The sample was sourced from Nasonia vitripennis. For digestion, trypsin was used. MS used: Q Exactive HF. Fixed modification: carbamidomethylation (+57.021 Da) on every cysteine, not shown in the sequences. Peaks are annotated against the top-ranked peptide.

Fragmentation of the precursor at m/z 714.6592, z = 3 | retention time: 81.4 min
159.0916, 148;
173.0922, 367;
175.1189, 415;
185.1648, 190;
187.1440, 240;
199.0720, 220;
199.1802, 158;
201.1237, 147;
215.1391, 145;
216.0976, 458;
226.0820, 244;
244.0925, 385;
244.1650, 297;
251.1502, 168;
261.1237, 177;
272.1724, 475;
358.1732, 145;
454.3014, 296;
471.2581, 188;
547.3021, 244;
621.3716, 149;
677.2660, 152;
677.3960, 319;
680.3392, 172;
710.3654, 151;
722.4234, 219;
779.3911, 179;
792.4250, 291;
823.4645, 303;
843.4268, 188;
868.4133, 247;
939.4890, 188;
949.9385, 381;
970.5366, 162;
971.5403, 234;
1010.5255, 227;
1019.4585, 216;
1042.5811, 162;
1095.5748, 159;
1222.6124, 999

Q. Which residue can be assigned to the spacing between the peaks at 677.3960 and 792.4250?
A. gap=115.0290; residue=aspartate (D); residue mass=115.0269

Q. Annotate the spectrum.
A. y1 +R at 175.1189, y5 at 677.3960, y6 +D at 792.4250, y7 +F at 939.4890, y8 +A at 1010.5255, y10 +PD at 1222.6124, y11²⁺ +H at 680.3392, y14²⁺ +NFD at 868.4133, y15²⁺ +Y at 949.9385, b2 +NE at 244.0925, b2-H2O at 226.0820, a2 at 216.0976

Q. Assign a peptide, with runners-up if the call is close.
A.
1. NEYNFDHPDAFDFELLR 99%
Likely co-fragmented peptide: IHINPGM[+15.9949]FTAAFTTAVIYR [z=3] - b2 at 251.1502, y5 at 621.3716, y6 at 722.4234, b7 at 779.3911, y7 at 823.4645, y8 at 970.5366